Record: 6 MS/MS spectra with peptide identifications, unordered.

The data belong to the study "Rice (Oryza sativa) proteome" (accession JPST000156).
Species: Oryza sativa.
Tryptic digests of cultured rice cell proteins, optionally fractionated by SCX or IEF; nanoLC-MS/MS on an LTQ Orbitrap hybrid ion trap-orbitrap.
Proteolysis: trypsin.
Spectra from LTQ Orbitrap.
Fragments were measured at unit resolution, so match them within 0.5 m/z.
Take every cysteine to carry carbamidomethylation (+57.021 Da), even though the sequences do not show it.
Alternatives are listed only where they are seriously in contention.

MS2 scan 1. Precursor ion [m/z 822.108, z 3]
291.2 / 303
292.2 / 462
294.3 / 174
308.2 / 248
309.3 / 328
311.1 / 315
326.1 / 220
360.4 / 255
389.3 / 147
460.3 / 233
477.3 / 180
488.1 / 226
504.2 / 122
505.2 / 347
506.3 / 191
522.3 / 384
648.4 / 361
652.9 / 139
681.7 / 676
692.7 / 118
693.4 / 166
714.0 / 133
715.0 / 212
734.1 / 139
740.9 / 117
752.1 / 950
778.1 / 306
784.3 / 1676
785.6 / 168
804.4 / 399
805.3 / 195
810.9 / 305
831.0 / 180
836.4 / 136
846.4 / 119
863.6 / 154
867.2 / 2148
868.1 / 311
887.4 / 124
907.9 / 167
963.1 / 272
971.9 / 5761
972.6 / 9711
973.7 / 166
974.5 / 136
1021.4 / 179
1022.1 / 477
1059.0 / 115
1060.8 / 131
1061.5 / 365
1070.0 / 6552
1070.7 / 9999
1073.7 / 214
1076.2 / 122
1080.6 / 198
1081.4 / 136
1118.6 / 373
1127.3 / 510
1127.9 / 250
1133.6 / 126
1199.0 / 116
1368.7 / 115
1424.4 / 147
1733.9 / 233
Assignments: 308.2 -> b3-H2O | 309.3 -> b3-NH3 | 326.1 -> b3 | 360.4 -> y3 | 505.2 -> b5-NH3 | 522.3 -> b5 | 648.4 -> y17^3 | 681.7 -> y18^3 | 752.1 -> y20^3 | 784.3 -> y21^3 | 804.4 -> y7 | 805.3 -> y7 13C | 867.2 -> y15^2 | 963.1 -> y17-H2O^2 | 971.9 -> y17^2 | 1070.0 -> y19^2 | 1127.3 -> y20^2
Peptide call: NPNPVPIPLVDIDYLIESDGRK - 90%
Elemental formula: C111H178N28O35
Backbone bonds with an ion: 8 of 21
Order taken from the database: P6-I7, P8-L15, I16-D19, G20-K22

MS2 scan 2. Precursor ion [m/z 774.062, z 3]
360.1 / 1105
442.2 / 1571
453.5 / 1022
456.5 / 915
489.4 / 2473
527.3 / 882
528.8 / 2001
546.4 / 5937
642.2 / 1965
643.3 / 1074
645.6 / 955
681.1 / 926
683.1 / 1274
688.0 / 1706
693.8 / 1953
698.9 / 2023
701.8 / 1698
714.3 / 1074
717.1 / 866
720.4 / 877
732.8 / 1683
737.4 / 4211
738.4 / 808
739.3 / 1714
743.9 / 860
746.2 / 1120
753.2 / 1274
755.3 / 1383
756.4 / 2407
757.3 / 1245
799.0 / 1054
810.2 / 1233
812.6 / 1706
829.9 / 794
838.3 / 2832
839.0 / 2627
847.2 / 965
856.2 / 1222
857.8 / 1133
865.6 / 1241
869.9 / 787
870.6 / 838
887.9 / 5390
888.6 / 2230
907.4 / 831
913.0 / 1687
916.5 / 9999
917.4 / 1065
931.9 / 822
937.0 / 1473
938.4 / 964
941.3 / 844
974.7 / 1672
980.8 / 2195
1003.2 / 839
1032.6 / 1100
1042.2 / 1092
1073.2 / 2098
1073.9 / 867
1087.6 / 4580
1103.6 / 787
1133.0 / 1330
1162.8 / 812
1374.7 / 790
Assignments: 360.1 -> y3 | 489.4 -> y4 | 546.4 -> y5 | 645.6 -> y6 | 737.4 -> b15^2 | 753.2 -> y15^2 | 887.9 -> b18^2 | 916.5 -> b19^2 | 974.7 -> b10 | 1087.6 -> b22^2 | 1374.7 -> a14
Peptide call: LSGETTVQSAVTEVAAMVGENVK - 99%
Elemental formula: C97H166N26O37S
Backbone bonds with an ion: 8 of 22
Order taken from the database: L1-Q8, S9-A10, V11-A15, A16-M17, N21-V22

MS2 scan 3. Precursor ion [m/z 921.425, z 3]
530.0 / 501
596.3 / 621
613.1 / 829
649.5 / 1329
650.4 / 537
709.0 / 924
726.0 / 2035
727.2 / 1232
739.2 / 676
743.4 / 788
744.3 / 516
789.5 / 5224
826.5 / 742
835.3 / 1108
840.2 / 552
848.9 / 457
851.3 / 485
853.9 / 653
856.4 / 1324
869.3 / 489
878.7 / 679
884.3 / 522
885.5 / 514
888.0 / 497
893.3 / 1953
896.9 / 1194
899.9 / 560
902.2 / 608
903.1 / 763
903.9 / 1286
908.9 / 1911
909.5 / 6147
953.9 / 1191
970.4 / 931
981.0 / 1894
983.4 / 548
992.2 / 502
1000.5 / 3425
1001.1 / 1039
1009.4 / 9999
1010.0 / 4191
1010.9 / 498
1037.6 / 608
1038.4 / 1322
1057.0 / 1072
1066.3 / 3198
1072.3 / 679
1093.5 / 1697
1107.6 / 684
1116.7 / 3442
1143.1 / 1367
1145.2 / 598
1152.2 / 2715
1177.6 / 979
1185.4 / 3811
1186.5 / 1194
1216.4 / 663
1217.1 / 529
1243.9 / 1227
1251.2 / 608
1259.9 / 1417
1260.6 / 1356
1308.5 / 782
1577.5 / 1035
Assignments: 743.4 -> b6 | 789.5 -> y14^2 | 826.5 -> b16-H2O^2 | 835.3 -> b16^2 | 840.2 -> y15^2 | 856.4 -> b7 | 888.0 -> y17-H2O^2 | 893.3 -> y7 | 896.9 -> y17^2 | 953.9 -> y18^2 | 970.4 -> b8 | 983.4 -> b19-H2O^2 | 1009.4 -> b9-H2O | 1010.0 -> y19^2 | 1093.5 -> y9 | 1177.6 -> b22-H2O^2 | 1185.4 -> b11 | 1243.9 -> b23^2 | 1577.5 -> y14
Peptide call: KLCIDIINGGTPSGNESINCEVDEK - 90%
Elemental formula: C113H188N32O44S2
Backbone bonds with an ion: 8 of 24
Taxon: Oryza sativa
Order taken from the database: K1-I6, P12-E16, S17-I18, N19-D23, E24-K25

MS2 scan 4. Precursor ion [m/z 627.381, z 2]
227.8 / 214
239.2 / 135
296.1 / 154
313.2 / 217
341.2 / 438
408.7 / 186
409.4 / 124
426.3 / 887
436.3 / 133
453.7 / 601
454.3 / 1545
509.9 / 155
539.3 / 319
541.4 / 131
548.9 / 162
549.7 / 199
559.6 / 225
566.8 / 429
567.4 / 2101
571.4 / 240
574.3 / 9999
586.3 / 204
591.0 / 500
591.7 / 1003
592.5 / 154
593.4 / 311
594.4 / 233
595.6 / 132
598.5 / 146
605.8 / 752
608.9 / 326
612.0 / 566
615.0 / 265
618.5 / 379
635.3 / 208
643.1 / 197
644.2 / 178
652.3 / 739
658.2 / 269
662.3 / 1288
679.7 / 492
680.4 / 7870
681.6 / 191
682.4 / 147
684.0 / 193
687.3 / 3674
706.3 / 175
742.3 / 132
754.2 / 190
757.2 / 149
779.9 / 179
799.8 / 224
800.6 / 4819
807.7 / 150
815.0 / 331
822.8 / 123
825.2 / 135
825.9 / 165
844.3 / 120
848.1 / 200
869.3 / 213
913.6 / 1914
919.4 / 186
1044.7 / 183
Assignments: 313.2 -> a4 | 341.2 -> b4 | 426.3 -> a5 | 454.3 -> b5 | 567.4 -> b6 | 574.3 -> y5 | 618.5 -> prec-H2O^2 | 662.3 -> b7-H2O | 680.4 -> b7 | 687.3 -> y6 | 800.6 -> y7 | 913.6 -> y8
Peptide call: GLGLILIPAACR - 99%
Elemental formula: C56H100N16O14S
Backbone bonds with an ion: 4 of 11
Taxon: Oryza sativa
Order taken from the database: G1-L4, P8-R12

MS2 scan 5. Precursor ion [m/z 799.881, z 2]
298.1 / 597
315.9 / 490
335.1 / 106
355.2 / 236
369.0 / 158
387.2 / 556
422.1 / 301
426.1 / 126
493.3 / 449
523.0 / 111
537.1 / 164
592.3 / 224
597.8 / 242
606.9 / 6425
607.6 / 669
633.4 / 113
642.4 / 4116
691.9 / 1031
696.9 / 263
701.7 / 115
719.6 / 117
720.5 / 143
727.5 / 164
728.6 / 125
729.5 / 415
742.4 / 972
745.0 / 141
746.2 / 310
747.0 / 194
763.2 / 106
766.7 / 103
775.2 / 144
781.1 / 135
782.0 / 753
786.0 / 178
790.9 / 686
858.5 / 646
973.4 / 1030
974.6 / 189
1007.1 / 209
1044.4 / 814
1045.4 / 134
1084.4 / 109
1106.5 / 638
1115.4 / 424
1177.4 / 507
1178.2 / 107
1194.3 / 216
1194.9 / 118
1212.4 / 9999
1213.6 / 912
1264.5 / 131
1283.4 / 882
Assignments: 298.1 -> b3-H2O | 315.9 -> b3 | 387.2 -> b4 | 422.1 -> y4 | 493.3 -> y5 | 592.3 -> y6 | 597.8 -> y12-H2O^2 | 606.9 -> y12^2 | 642.4 -> y13^2 | 691.9 -> y14^2 | 729.5 -> y7 | 742.4 -> y15^2 | 790.9 -> prec-H2O^2 | 858.5 -> y8 | 973.4 -> y9 | 1007.1 -> b10 | 1044.4 -> y10 | 1045.4 -> y10 13C | 1106.5 -> b11 | 1115.4 -> y11 | 1177.4 -> b12 | 1178.2 -> b12 13C | 1212.4 -> y12 | 1213.6 -> y12 13C | 1283.4 -> y13
Peptide call: DTVAPAADEHVASSTK - 99%
Elemental formula: C66H107N19O27
Backbone bonds with an ion: 12 of 15
Order taken from the database: S13-K16

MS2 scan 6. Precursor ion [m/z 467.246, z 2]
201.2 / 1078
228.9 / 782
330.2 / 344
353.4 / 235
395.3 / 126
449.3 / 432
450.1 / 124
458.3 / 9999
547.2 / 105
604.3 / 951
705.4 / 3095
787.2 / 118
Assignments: 201.2 -> a2 | 228.9 -> b2 | 353.4 -> y7^2 | 458.3 -> prec-H2O^2 | 604.3 -> y6 | 705.4 -> y7 | 787.2 -> b8
Peptide call: DLTGSIAEK - 98%
Elemental formula: C39H68N10O16
Backbone bonds with an ion: 3 of 8
Taxon: Oryza sativa
Order taken from the database: D1-L2, G4-E8